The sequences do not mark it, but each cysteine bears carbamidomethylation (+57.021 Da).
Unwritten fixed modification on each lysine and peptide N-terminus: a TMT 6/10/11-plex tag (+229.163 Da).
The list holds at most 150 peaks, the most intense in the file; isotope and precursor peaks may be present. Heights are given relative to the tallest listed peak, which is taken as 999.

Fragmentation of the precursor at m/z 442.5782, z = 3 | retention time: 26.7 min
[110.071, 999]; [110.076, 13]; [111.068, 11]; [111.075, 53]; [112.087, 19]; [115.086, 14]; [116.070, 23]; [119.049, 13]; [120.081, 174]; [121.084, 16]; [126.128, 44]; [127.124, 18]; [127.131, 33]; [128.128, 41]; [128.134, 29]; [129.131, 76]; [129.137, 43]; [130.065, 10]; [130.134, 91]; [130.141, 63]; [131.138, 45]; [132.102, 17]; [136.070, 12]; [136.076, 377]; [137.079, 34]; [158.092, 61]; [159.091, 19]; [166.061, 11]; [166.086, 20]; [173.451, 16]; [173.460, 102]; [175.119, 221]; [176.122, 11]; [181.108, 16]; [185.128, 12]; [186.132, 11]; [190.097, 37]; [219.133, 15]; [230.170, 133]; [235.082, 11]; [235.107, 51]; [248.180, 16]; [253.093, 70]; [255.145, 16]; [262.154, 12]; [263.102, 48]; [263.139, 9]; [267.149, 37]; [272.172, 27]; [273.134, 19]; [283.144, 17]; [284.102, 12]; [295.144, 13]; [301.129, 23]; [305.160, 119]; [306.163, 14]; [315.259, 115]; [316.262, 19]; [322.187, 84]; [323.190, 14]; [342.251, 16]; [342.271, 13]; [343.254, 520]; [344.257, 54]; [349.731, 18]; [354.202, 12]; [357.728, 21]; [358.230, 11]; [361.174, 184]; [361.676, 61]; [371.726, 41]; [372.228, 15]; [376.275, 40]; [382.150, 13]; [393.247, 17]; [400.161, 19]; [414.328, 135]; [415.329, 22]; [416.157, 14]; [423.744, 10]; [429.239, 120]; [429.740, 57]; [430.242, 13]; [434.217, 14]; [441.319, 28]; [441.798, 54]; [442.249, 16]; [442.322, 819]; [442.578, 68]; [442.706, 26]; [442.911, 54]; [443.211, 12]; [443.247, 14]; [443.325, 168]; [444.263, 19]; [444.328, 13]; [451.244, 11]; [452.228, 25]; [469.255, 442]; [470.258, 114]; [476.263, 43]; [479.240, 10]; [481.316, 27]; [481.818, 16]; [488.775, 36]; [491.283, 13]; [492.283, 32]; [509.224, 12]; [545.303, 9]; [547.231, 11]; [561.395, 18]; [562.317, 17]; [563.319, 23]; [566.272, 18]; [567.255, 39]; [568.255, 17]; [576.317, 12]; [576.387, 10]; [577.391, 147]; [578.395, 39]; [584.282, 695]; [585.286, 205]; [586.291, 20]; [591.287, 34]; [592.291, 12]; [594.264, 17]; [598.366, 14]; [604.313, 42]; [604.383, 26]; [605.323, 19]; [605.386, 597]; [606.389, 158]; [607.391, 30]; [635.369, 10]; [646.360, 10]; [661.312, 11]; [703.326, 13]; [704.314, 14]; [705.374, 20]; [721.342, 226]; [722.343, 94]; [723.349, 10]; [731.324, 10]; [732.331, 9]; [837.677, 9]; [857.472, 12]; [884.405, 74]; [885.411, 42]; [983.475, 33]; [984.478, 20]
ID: LVYHDFFR
Certainty: very high
Mass error: -0.2 ppm
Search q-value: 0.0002
Neutral mass: 1324.713 Da
Stretches of unproven order: none
Assignments:
ion	m/z
y1	175.12
y2	322.19
y3	469.26
y4	584.28
y5	721.34
y5++	361.17
y6	884.41
y7	983.48
b1	343.25
b3	605.39
b4++	371.73
b5	857.47
b5++	429.24
y1-NH3	158.09
y2-NH3	305.16
y3-H2O	451.24
y3-NH3	452.23
y4-H2O	566.27
y4-NH3	567.26
y5-H2O	703.33
y5-NH3	704.31
a1	315.26
a2	414.33
a3	577.39
parent+++	442.58
internal-DF-CO	235.11
internal-HD	253.09
internal-DF	263.10
internal-VY	263.14
internal-FF-CO	267.15
internal-YH-CO	273.13
internal-FF	295.14
internal-YH	301.13
internal-HDF	400.16
internal-YHD	416.16
internal-HDFF	547.23
imm(H)	110.07
imm(R-NH3)	112.09
imm(F)	120.08
imm(Y)	136.08
cleaved tag	230.17
reporter ion	126.13
reporter ion	127.12
reporter ion	127.13
reporter ion	128.13
reporter ion	128.13
reporter ion	129.13
reporter ion	129.14
reporter ion	130.13
reporter ion	130.14
reporter ion	131.14
imm(H) isotope	111.08
imm(F) isotope	121.08
imm(Y) isotope	137.08
y1 isotope	176.12
y2-NH3 isotope	306.16
a1 isotope	316.26
y2 isotope	323.19
b1 isotope	344.26
y5++ isotope	361.68
b4++ isotope	372.23
a2 isotope	415.33
b5++ isotope	429.74
b5++ 2nd isotope	430.24
parent+++ isotope	442.91
parent+++ 2nd isotope	443.25
y3 isotope	470.26
y4-NH3 isotope	568.26
a3 isotope	578.40
y4 isotope	585.29
y4 2nd isotope	586.29
b3 isotope	606.39
b3 2nd isotope	607.39
y5 isotope	722.34
y5 2nd isotope	723.35
y6 isotope	885.41
y7 isotope	984.48

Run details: The sample was sourced from Homo sapiens. Sample conditions: material: sperm from semen; clinical group: normal. Enzymatic digestion was performed using trypsin. Data were collected with HCD fragmentation on Orbitrap Fusion.